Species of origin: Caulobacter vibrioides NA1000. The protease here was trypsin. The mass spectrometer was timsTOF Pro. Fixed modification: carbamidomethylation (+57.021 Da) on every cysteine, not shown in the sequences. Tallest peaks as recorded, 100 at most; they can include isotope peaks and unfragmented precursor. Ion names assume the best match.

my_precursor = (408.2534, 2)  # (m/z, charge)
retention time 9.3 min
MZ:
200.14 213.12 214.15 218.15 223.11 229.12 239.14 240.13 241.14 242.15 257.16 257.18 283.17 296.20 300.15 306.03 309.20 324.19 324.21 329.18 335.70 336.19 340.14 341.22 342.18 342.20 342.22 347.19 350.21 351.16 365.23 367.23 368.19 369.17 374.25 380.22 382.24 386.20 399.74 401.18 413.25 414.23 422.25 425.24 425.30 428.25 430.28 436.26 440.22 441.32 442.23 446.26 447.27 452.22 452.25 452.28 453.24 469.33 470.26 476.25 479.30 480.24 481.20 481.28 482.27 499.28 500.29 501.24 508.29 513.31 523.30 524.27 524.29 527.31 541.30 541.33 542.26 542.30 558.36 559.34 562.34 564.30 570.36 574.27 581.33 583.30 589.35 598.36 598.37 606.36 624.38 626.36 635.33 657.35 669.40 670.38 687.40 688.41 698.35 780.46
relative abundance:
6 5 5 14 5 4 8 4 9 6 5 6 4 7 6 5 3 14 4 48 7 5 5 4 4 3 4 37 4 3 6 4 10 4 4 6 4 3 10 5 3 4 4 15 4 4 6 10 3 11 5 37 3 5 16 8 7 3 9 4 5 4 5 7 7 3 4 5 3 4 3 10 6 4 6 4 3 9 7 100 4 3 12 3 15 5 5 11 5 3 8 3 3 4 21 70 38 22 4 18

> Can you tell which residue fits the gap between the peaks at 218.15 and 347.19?
gap=129.04; residue=glutamate (E); residue mass=129.04

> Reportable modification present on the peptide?
No, none to report.

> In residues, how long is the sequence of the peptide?
A total of 7 residues.

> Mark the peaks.
218.15 (y_2); 347.19 (y_3); 446.26 (y_4); 559.34 (y_5); 687.40 (y_6); 257.16 (b_2); 598.36 (b_5); 200.14 (y_2-H2O); 329.18 (y_3-H2O); 428.25 (y_4-H2O); 541.33 (y_5-H2O); 670.38 (y_6-NH3); 240.13 (b_2-NH3); 452.28 (b_4-NH3); 581.33 (b_5-NH3); 570.36 (a_5); 399.74 (prec-NH3^2); 214.15 (int. QL-CO); 242.15 (int. QL); 300.15 (int. VEA); 324.19 (int. LVE-H2O); 341.22 (int. QLV); 342.20 (int. LVE); 470.26 (int. QLVE); 688.41 (y_6 isotope)

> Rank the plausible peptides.
KQLVEAK [high, 99%]

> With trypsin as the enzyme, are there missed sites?
The missed-cleavage count is 1, with no cut after K1.